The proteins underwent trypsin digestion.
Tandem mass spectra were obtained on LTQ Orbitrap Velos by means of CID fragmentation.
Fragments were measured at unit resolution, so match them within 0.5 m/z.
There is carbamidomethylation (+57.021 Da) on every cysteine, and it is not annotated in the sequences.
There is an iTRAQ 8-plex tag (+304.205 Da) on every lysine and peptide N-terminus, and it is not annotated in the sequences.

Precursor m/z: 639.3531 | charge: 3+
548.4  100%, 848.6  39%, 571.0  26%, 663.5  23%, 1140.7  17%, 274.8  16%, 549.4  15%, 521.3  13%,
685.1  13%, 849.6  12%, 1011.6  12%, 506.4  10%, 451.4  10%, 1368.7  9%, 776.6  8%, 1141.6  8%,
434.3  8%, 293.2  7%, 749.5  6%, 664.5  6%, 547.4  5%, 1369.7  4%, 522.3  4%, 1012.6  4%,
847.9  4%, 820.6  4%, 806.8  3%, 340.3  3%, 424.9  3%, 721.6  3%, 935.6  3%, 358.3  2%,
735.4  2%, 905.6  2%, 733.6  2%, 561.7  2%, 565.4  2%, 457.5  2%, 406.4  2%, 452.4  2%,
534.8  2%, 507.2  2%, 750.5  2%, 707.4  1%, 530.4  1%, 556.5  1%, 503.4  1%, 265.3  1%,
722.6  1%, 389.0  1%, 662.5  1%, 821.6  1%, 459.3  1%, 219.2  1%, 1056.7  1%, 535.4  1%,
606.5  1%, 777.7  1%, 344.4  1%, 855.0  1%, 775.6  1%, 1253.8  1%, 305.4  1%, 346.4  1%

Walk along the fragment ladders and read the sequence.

The precursor has m/z 639.3531 and charge 3+, which gives a neutral mass of 1915.037 Da.

y series, C-terminal end first, starting from the mass of water plus a proton (19.018):
y1 451.4: +432.4 = K(+304.21)
y2 548.4: +97.0 = P
y3 663.5: +115.1 = D
y4 776.6: +113.1 = L/I
y5 905.6: +129.0 = E
From the last y ion to the intact peptide (MH+): 1010.4 = a gap, not read here

b series read N-terminus first; origin at a proton (1.007):
b1 434.3: +433.3 = E with the terminal +304.21
b2 521.3: +87.0 = S
b4 749.5: +228.2 = a gap consistent with D + L/I, or E + V, or M + P, or N + N
b5 848.6: +99.1 = V
b6 1011.6: +163.0 = Y
b7 1140.7: +129.1 = E
b8 1253.8: +113.1 = L/I
b9 1368.7: +114.9 = D
(MH+ - H2O) less the final b ion: 529.3 = a gap consistent with K(+304.21) + P

So far the sequence reads ES[gap 228.2]VYELDPK, with masses in place of the unread parts. L = Leu or Ile.

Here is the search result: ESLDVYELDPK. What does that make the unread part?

- LD: calculated 228.111, observed 228.2
Peptide mass: 1915.040 Da (calculated).

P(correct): 99%
Fragment annotation: y2²⁺ = 274.8 | b5²⁺ = 424.9 | b1 = 434.3 | y1 = 451.4 | y1 13C = 452.4 | b6²⁺ = 506.4 | b2 = 521.3 | b2 13C = 522.3 | y2 = 548.4 | y2 13C = 549.4 | b7²⁺ = 571.0 | y3 = 663.5 | y3 13C = 664.5 | b9²⁺ = 685.1 | a4 = 721.6 | b4 = 749.5 | b4 13C = 750.5 | y4 = 776.6 | y4 13C = 777.7 | b5 = 848.6 | b5 13C = 849.6 | y5 = 905.6 | b6 = 1011.6 | b6 13C = 1012.6 | b7 = 1140.7 | b7 13C = 1141.6 | b8 = 1253.8 | b9 = 1368.7 | b9 13C = 1369.7